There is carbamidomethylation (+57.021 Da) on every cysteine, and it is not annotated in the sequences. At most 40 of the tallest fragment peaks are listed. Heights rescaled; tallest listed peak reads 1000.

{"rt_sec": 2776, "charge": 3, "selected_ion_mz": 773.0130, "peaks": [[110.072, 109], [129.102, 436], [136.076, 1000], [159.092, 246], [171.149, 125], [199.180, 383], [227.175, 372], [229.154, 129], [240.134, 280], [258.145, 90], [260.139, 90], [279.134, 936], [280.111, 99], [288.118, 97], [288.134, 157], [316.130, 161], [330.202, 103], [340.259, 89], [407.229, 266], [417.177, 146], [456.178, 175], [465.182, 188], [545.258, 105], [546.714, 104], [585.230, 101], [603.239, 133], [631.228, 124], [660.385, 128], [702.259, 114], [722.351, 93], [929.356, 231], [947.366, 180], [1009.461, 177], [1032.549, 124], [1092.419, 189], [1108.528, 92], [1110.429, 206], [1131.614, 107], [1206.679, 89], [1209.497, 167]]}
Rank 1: CFDHAAGTSYVVGETWEKPY (prob. 90%)
PTMs: only the fixed ones | Formula: C105H145N25O33S | Bonds covered: 9 of 19 | From protein: Fibronectin (Fn1, P11276) | Peptide ends: one end was not made by the enzyme | Order not fixed by the main ion series: C1-A5, G7-S9, G13-T15, W16-E17, P19-Y20
Annotated peaks:
136.076: Imm-Y
279.134: y2
240.134: int(EK-H2O)
407.229: y3
159.092: Imm-W
929.356: b9-H2O
1110.429: b10
1092.419: b10-H2O
465.182: b9-H2O 2+
947.366: b9
1009.461: y8
1209.497: b11
316.130: int(WE)
288.134: int(TW)
417.177: int(ETW)
631.228: b5
702.259: b6
110.072: Imm-H
546.714: b10-H2O 2+
280.111: a2
288.118: int(GET)
722.351: y5
1108.528: y9
260.139: int(TW-CO)
258.145: int(EK)

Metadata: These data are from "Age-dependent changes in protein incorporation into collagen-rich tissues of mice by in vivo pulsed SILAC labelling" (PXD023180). Species of origin: Mus musculus. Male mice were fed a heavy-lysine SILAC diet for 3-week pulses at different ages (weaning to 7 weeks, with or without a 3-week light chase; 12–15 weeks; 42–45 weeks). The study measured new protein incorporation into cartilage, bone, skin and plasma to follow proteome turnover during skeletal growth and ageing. Conditions of this sample: treatment: pulsed SILAC heavy lysine diet. Protease for the digest: trypsin. Ion dissociation was performed by HCD.